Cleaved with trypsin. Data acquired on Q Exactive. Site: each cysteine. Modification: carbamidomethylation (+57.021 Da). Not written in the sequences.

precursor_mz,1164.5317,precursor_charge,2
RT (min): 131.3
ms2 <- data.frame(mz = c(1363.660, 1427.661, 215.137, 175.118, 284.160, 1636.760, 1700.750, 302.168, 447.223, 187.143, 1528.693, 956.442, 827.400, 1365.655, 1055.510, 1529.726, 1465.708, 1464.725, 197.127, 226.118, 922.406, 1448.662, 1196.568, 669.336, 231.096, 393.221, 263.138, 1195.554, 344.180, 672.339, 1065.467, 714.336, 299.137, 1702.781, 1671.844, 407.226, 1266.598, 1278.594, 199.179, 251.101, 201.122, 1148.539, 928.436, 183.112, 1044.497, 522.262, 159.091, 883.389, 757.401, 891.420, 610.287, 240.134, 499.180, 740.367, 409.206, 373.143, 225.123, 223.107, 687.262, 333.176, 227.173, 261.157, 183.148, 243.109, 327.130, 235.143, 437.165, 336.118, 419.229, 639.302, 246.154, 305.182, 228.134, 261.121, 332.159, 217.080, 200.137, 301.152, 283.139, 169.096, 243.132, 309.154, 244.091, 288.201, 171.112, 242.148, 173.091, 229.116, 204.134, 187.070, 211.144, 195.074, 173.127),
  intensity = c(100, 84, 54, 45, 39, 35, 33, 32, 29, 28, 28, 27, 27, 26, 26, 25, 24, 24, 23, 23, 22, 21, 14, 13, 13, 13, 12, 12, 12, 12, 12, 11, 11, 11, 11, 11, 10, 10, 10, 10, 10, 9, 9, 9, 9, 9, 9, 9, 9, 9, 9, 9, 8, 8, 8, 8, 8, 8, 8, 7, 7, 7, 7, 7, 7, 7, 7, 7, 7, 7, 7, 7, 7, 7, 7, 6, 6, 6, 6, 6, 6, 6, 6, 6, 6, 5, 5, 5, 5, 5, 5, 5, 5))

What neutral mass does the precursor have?
M = (m/z − 1.00728) × 2 = 2327.049 Da.

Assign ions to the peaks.
169.096: internal PA, 173.127: internal LS-CO, 175.118: y1, 183.112: internal LS-H2O, 187.143: a2, 197.127: b2-H2O, 201.122: internal LS, 215.137: b2, 217.080: internal DT, 223.107: internal SY-CO, 226.118: internal PAG, 229.116: internal VE, 246.154: y2, 251.101: internal SY, 284.160: b3-H2O, 299.137: internal YY-CO, 302.168: b3, 327.130: internal YY, 336.118: internal YGD, 393.221: y3, 437.165: internal YGDT, 447.223: b4-H2O, 499.180: internal YYGD, 522.262: y4, 610.287: b5-H2O, 669.336: y5, 714.336: y13 2+, 740.367: y6, 827.400: y7, 883.389: b8-H2O, 956.442: y8, 1055.510: y9, 1266.598: y12-CH4SO, 1363.660: y13-CH4SO, 1427.661: y13, 1528.693: y14, 1636.760: y16-CH4SO, 1700.750: y16

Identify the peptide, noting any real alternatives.
TLSYYGDTPAGM(ox)VESAFEFAR - 0.99

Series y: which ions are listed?
y1, y2, y3, y4, y5, y6, y7, y8, y9, y13, y14 and y16.